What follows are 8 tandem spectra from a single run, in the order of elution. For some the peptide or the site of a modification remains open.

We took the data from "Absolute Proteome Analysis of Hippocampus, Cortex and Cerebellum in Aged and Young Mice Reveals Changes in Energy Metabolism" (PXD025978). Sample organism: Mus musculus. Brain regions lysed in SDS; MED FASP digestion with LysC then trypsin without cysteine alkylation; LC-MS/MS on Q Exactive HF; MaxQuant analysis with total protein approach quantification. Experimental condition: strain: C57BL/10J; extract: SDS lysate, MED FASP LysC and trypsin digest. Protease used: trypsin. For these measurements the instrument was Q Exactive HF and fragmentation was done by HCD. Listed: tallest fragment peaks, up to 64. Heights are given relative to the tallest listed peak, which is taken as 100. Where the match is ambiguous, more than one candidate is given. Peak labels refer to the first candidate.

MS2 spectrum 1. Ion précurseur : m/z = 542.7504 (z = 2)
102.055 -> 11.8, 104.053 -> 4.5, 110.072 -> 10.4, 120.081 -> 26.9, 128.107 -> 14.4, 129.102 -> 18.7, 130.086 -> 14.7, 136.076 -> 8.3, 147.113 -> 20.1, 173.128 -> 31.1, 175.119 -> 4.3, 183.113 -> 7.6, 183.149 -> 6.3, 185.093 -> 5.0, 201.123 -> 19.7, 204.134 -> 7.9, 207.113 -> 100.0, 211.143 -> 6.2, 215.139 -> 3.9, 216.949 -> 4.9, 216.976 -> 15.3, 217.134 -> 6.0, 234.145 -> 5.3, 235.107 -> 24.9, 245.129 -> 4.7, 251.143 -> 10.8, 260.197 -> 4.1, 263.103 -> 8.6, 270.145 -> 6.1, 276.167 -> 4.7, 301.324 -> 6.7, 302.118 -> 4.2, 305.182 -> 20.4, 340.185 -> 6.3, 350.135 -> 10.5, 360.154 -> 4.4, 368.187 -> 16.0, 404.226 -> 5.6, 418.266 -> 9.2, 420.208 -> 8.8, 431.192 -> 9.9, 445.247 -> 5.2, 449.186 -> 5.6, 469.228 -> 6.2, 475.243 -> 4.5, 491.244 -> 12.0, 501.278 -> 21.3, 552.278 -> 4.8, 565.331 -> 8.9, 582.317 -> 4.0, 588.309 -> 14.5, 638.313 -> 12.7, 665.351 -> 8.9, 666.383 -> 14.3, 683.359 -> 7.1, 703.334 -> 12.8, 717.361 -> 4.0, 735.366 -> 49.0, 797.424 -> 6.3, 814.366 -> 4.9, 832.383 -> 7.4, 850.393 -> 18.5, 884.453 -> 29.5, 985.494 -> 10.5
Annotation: y1 at 147.11 | y2 at 234.15 | y3 at 305.18 | y4 at 420.21 | y5 at 491.24 | y6 at 638.31 | y7 at 735.37 | y7++ at 368.19 | y8 at 850.39 | b2 at 235.11 | b3 at 350.14 | y1-H2O at 129.10 | y1-NH3 at 130.09 | y7-H2O at 717.36 | y8-H2O at 832.38 | a2 at 207.11 | internal PF-CO at 217.13 | internal PF at 245.13 | internal FD at 263.10 | internal FDP at 360.15 | internal DPFA at 431.19 | imm(F) at 120.08
Peptide call: SFDPFADASK
Certainty: very high
Bond coverage: 8 of 9
Neutral mass: 1083.486 Da
Stretches of unproven order: S1-F2

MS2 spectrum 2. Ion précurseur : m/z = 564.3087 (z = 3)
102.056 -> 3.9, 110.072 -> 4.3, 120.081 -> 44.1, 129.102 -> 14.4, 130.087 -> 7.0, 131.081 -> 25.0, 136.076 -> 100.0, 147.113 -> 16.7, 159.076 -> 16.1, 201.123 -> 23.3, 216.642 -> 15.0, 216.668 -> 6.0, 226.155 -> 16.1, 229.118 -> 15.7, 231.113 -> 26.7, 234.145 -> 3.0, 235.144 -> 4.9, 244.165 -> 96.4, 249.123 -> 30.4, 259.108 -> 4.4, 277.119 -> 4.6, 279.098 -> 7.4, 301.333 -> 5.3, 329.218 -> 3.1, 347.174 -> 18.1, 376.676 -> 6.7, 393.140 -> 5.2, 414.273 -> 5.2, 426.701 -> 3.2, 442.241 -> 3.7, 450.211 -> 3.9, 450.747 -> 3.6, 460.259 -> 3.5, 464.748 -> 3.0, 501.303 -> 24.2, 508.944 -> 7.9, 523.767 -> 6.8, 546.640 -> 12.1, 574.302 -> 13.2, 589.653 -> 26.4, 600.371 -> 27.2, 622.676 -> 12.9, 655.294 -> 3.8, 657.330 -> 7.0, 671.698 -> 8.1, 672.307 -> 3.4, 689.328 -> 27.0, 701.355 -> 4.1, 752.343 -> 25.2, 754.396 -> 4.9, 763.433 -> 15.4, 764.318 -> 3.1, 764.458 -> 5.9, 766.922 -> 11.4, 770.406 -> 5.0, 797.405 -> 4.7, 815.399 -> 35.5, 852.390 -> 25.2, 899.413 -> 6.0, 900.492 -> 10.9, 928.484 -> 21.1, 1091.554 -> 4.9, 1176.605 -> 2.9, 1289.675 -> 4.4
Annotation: y1 at 147.11 | y2 at 244.17 | y4 at 414.27 | y5 at 501.30 | y6 at 600.37 | y7 at 763.43 | y14++ at 766.92 | b2 at 159.08 | b7 at 701.36 | b8 at 815.40 | b9 at 928.48 | b9++ at 464.75 | b10 at 1091.55 | y1-H2O at 129.10 | y1-NH3 at 130.09 | y2-H2O at 226.16 | a2 at 131.08 | a9 at 900.49 | internal SI at 201.12 | imm(Y) at 136.08
Peptide call: SASIRDANLYVSGLPK
Certainty: very high
Bond coverage: 9 of 15
Neutral mass: 1689.904 Da
Stretches of unproven order: S1-A2, S3-A7, G13-L14

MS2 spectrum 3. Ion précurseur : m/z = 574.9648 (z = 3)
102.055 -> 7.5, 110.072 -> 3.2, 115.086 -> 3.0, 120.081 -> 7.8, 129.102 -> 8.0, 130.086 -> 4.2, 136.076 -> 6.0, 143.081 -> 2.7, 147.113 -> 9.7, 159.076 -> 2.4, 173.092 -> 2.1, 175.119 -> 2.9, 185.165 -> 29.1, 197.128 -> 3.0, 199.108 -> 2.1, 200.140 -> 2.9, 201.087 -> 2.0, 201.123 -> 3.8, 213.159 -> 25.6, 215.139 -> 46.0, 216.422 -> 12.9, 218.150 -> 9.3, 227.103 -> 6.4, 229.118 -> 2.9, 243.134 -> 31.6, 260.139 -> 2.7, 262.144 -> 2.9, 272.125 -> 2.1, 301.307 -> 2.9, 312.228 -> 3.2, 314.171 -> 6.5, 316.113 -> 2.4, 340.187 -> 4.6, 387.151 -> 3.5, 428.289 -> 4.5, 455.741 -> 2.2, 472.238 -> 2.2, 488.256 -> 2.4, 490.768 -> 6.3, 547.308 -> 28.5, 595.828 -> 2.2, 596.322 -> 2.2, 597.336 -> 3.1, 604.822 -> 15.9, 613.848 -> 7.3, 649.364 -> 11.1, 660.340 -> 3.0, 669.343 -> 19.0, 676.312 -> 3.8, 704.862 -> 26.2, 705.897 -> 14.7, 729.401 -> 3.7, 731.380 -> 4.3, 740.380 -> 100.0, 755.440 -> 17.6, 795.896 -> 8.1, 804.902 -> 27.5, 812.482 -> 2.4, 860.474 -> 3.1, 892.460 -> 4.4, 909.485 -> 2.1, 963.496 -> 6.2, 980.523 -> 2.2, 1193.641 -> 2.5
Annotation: y1 at 175.12 | y7 at 909.49 | y8 at 980.52 | y8++ at 490.77 | y9++ at 547.31 | y10++ at 604.82 | y11++ at 669.34 | y12++ at 704.86 | y13++ at 740.38 | y14++ at 804.90 | b2 at 243.13 | b3 at 314.17 | y4-NH3 at 488.26 | y6-NH3 at 729.40 | y7-NH3 at 892.46 | y8-NH3 at 963.50 | y11-H2O++ at 660.34 | y13-H2O++ at 731.38 | y14-H2O++ at 795.90 | a2 at 215.14 | internal AA-CO at 115.09 | internal AA at 143.08 | internal EA-CO at 173.09 | internal EA at 201.09 | internal LS at 201.12 | internal DI at 229.12 | internal EAA at 272.13 | internal AED at 316.11 | internal AAED at 387.15 | imm(E) at 102.06 | imm(Y) at 136.08
Peptide call: LEAAEDIAYQLSRSR via the M+1 peak
Certainty: very high
Bond coverage: 9 of 14
Neutral mass: 1721.873 Da (M+1 peak)
Stretches of unproven order: Y9-S14

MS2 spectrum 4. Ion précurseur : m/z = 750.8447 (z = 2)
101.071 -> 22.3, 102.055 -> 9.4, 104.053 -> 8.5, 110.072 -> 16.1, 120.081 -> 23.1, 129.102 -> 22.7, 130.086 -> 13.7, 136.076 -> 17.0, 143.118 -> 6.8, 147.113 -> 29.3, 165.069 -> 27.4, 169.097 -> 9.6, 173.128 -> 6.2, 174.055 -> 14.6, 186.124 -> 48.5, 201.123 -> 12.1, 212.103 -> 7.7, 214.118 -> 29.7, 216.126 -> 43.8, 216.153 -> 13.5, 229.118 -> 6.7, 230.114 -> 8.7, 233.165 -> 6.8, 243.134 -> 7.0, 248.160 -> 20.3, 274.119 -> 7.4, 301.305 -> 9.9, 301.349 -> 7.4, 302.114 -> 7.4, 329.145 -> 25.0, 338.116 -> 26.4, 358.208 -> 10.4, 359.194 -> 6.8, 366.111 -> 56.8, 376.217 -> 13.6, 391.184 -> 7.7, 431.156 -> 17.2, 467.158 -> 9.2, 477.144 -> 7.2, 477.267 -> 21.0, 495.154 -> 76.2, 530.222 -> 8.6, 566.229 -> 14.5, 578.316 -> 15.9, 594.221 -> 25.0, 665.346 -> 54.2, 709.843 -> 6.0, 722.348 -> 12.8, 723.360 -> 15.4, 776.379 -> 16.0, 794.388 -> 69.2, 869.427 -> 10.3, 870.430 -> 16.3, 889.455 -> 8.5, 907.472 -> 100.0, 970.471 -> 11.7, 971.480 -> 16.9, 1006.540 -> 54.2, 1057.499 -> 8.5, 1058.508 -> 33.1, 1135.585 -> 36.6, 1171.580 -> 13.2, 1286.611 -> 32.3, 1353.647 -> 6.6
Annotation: y1 at 147.11 | y2 at 248.16 | y3 at 376.22 | y4 at 477.27 | y5 at 578.32 | y6 at 665.35 | y7 at 794.39 | y8 at 907.47 | y9 at 1006.54 | y10 at 1135.59 | y11 at 1353.65 | b2 at 366.11 | b3 at 495.15 | b4 at 594.22 | y1-H2O at 129.10 | y1-NH3 at 130.09 | y3-H2O at 358.21 | y3-NH3 at 359.19 | y7-H2O at 776.38 | y8-H2O at 889.46 | b2-CH4SO at 302.11 | b3-CH4SO at 431.16 | b3-H2O at 477.14 | b4-CH4SO at 530.22 | a2 at 338.12 | a3 at 467.16 | a4 at 566.23 | internal EV-CO at 201.12 | internal TQ-H2O at 212.10 | internal EV at 229.12 | internal TQ at 230.11 | internal LE at 243.13 | imm(Q) at 101.07 | imm(E) at 102.06 | imm(M) at 104.05
Peptide call: M[Oxidation]W[Dioxidation]EVLESTTQTK
Certainty: high
Bond coverage: 11 of 11
Neutral mass: 1499.675 Da
Stretches of unproven order: none

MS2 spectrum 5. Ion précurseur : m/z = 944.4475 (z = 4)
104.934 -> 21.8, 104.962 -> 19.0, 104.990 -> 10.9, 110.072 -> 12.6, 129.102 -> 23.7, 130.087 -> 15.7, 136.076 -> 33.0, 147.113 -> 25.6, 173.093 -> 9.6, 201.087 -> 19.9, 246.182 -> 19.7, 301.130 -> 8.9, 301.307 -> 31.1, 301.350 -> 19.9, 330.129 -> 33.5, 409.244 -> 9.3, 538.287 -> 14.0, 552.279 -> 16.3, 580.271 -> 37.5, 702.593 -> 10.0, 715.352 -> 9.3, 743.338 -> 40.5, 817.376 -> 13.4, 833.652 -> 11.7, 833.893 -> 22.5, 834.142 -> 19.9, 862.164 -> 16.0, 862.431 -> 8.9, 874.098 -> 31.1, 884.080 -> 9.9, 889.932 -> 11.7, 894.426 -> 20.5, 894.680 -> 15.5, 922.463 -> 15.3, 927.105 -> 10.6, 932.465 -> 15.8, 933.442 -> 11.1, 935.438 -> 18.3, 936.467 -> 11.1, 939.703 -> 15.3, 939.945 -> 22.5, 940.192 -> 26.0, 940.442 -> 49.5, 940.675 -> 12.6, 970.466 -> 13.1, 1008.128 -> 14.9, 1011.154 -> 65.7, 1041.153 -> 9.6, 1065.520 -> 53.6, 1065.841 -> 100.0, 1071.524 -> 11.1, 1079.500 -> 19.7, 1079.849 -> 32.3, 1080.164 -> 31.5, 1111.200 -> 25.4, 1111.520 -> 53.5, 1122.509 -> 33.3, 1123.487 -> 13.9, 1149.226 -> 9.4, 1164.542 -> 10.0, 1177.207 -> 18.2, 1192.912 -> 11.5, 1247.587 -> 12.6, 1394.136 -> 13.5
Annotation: y1 at 147.11 | y2 at 246.18 | y3 at 409.24 | y4 at 538.29 | y22+++ at 874.10 | y26+++ at 1011.15 | y27+++ at 1065.52 | y28+++ at 1111.20 | b2 at 201.09 | b3 at 330.13 | b5 at 580.27 | b6 at 743.34 | b14++ at 817.38 | b21++ at 1247.59 | b23+++ at 884.08 | b26+++ at 1008.13 | b27+++ at 1041.15 | b28+++ at 1079.50 | b29+++ at 1122.51 | y1-H2O at 129.10 | y1-NH3 at 130.09 | a2 at 173.09 | a5 at 552.28 | precursor-H2O++++ at 939.70 | precursor-NH3++++ at 939.95 | internal HY at 301.13 | imm(H) at 110.07 | imm(Y) at 136.08 | precursor-NH3++++ isotope at 940.19 | precursor-NH3++++ 2nd isotope at 940.44
Peptide call: AEELHYPQGEHRADYDREALLGVQEDVDEYVK via the M+1 peak
Certainty: moderate
Alternative assignments: AEELHYPQGEHRADYDREALLGVQ[Deamidated]EDVDEYVK (very low)
Neutral mass: 3773.761 Da (M+1 peak)

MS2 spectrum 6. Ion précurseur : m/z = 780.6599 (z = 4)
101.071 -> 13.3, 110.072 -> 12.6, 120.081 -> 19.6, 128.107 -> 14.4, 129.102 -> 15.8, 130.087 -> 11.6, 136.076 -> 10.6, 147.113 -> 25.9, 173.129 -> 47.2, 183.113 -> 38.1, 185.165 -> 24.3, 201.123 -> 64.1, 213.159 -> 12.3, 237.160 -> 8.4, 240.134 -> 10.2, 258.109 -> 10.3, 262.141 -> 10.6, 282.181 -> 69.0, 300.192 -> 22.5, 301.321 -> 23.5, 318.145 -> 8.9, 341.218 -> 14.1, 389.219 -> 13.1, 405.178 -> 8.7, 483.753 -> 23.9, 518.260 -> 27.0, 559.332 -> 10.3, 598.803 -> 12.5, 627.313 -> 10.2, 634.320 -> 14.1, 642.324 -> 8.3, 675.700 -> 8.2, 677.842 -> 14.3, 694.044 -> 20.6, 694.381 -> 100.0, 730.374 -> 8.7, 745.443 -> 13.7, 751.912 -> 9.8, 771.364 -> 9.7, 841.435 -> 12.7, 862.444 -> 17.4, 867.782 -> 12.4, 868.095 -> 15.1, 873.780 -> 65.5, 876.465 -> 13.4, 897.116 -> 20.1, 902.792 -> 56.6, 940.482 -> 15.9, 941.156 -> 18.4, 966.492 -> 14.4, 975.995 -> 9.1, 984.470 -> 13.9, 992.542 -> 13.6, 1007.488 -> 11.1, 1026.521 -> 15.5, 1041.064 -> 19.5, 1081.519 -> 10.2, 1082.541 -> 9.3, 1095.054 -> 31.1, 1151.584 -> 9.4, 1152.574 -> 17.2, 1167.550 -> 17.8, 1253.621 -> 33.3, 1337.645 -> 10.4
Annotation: y1 at 147.11 | y2 at 262.14 | y9 at 966.49 | y9++ at 483.75 | y10 at 1081.52 | y11 at 1152.57 | y12 at 1253.62 | y12++ at 627.31 | y17++ at 862.44 | y19++ at 976.00 | y20++ at 1026.52 | y21++ at 1095.05 | y21+++ at 730.37 | y22++ at 1151.58 | y24+++ at 841.44 | y25+++ at 873.78 | y26+++ at 902.79 | y27+++ at 940.48 | b2 at 201.12 | b3 at 300.19 | y1-H2O at 129.10 | y1-NH3 at 130.09 | b2-H2O at 183.11 | b3-H2O at 282.18 | a2 at 173.13 | internal VI-CO at 185.17 | internal VI at 213.16 | internal PGY at 318.15 | internal SPGY at 405.18 | imm(H) at 110.07 | imm(Y) at 136.08
Peptide call: VTVISPGYIHTNLSVNAVTADGSRYGALDK via the M+1 peak
Certainty: very high
Bond coverage: 16 of 29
Neutral mass: 3118.610 Da (M+1 peak)
Stretches of unproven order: V1-T2, G7-Y8, N12-L13, S14-V18, G22-L28

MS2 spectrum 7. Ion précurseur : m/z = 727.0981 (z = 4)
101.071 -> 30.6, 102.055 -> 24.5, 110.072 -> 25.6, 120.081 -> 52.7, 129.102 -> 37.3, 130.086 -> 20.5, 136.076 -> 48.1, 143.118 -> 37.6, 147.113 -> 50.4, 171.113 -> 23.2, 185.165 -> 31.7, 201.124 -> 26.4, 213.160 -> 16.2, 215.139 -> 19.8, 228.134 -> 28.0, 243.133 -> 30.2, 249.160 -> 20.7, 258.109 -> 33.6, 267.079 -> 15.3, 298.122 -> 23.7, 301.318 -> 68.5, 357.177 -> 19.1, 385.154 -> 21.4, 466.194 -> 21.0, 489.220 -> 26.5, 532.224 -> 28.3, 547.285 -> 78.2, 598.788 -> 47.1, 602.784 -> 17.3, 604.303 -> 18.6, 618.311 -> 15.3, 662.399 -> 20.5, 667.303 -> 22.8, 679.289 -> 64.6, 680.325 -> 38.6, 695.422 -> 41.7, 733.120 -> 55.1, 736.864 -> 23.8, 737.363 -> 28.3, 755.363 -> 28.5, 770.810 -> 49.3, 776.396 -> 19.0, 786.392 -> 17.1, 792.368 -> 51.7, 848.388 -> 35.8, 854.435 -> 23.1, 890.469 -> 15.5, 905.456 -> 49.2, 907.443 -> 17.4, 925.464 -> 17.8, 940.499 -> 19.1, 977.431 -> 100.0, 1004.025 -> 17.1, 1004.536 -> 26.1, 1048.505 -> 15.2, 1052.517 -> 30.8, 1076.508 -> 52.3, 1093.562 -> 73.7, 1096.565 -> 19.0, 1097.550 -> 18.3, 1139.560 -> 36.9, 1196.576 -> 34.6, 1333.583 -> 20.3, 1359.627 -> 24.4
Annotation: y1 at 147.11 | y5 at 618.31 | y6 at 755.36 | y7 at 854.44 | y8 at 925.46 | y10 at 1093.56 | y10++ at 547.29 | y11 at 1196.58 | y11++ at 598.79 | y12 at 1359.63 | y12++ at 680.33 | y13++ at 736.86 | y14++ at 786.39 | b7 at 848.39 | b8 at 977.43 | b8++ at 489.22 | b9 at 1076.51 | b10++ at 602.78 | b11 at 1333.58 | b11++ at 667.30 | y1-H2O at 129.10 | y1-NH3 at 130.09 | y6-H2O at 737.36 | a9 at 1048.51 | internal AV-CO at 143.12 | internal AV at 171.11 | internal VI-CO at 185.17 | internal VI at 213.16 | internal LE-CO at 215.14 | internal VQ at 228.13 | internal LE at 243.13 | internal QE at 258.11 | internal YC at 267.08 | internal EVQ at 357.18 | imm(Q) at 101.07 | imm(E) at 102.06 | imm(H) at 110.07 | imm(F) at 120.08 | imm(Y) at 136.08
Peptide call: NSDRLFDEVQEVIYCPAAVHNDLEK via the M+1 peak
Certainty: high
Bond coverage: 14 of 24
Neutral mass: 2904.363 Da (M+1 peak)
Stretches of unproven order: N1-D7, P16-A17, N21-E24

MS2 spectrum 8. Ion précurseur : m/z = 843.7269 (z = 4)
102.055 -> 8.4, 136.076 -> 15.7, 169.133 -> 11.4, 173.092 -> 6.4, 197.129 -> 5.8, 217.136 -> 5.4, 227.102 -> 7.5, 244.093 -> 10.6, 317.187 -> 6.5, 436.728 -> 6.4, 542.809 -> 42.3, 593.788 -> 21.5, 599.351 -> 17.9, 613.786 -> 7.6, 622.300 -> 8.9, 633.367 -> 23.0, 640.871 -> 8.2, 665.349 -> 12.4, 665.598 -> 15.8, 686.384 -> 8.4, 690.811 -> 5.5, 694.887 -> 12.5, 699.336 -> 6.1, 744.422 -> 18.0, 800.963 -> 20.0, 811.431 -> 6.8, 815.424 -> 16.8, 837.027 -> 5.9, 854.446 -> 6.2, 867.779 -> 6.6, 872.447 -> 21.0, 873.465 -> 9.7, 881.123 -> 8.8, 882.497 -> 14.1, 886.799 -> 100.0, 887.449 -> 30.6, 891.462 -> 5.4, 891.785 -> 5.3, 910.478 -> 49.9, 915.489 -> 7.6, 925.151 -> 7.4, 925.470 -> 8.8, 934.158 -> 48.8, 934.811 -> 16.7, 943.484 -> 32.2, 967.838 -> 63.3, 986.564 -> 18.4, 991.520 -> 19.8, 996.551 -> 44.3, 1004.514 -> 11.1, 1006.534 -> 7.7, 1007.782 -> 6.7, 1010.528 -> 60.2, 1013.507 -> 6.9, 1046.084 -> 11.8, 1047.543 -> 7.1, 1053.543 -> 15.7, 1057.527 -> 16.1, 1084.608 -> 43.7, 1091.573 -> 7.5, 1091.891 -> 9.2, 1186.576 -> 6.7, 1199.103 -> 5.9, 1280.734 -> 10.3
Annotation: y9 at 1084.61 | y9++ at 542.81 | y11 at 1280.73 | y11++ at 640.87 | b8 at 986.56 | b12++ at 694.89 | b13++ at 744.42 | b14++ at 800.96 | b15++ at 882.50 | b17++ at 996.55 | b18++ at 1046.08 | imm(E) at 102.06 | imm(Y) at 136.08
Peptide call: RLTLPEYLPPHAVIYIDVPVPEVQSRIQK via the M+1 peak
Certainty: high
Bond coverage: 8 of 28
Neutral mass: 3370.878 Da (M+1 peak)
Stretches of unproven order: R1-L8, P9-A12, I16-D17, P19-V20, P21-K29